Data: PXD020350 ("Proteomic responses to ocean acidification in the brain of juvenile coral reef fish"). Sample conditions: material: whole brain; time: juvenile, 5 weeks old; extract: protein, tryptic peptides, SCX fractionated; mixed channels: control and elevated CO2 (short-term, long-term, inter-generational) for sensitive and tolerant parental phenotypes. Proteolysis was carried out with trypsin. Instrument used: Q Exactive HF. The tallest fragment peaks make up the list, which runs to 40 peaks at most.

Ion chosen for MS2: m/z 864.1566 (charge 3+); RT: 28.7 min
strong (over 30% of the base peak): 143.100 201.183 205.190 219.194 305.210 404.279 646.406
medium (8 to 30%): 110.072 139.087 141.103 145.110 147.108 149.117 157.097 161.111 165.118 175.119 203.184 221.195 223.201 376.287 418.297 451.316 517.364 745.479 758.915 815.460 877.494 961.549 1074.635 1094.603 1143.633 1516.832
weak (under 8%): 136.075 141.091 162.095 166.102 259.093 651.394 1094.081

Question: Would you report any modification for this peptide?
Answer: Yes. Modification entry: an iTRAQ 8-plex tag on the N-terminus and an iTRAQ 8-plex tag on K18.

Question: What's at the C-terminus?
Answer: Lysine, written K.

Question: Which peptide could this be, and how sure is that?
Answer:
1. (itraq8)-VLEVTDLPEGISRPEAEK(itraq8) (prob. 99%)

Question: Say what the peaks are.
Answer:
- 305.210: intact tag
- 376.287: a1
- 404.279: b1
- 451.316: y1
- 517.364: b2
- 646.406: b3
- 651.394: y3
- 745.479: b4
- 758.915: y11++
- 815.460: y12++
- 877.494: y5
- 961.549: b6
- 1074.635: b7
- 1094.081: y17++
- 1516.832: y11

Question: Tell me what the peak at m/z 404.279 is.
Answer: The ion b1 gives the peak at m/z 404.279; it corresponds to the first residue (V), charge 1+.